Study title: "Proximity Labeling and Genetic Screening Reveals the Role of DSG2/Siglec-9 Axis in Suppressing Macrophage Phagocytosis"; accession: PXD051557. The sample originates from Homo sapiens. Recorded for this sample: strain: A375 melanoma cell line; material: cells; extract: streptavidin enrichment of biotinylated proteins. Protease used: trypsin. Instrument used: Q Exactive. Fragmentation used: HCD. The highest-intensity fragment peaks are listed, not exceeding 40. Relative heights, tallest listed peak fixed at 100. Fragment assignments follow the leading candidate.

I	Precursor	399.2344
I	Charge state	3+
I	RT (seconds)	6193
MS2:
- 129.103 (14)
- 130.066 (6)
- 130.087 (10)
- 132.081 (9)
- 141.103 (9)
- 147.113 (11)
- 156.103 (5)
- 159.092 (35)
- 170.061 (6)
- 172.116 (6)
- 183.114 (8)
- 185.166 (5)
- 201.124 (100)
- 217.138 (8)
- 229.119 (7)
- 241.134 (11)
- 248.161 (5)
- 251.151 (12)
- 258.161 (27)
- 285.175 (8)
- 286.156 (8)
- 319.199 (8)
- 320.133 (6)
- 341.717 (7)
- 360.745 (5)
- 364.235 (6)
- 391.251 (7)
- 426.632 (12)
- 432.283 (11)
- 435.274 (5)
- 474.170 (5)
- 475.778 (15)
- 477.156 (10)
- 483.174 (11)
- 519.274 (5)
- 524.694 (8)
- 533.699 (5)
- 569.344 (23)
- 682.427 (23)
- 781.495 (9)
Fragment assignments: 129.10 y1-H2O | 130.09 y1-NH3 | 147.11 y1 | 159.09 W immonium | 201.12 a2 | 229.12 b2 | 248.16 y2 | 251.15 internal LH | 258.16 internal WV-CO | 285.18 y5²⁺ | 286.16 internal WV | 319.20 y3 | 341.72 y6²⁺ | 364.24 internal LHL | 391.25 y7²⁺ | 432.28 y4 | 435.27 internal LHLA | 475.78 y8-NH3²⁺ | 569.34 y5 | 682.43 y6 | 781.50 y7
Peptide call: DLWVLHLATK
P(correct): 99%
Modified residues: none | Bonds covered: 8 of 9 | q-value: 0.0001 | From protein: Kelch domain-containing protein 4 (KLHDC4, Q8TBB5) | Protein's organism: Homo sapiens | Neutral mass: 1194.681 Da | Order not shown by the fragments: D1-L2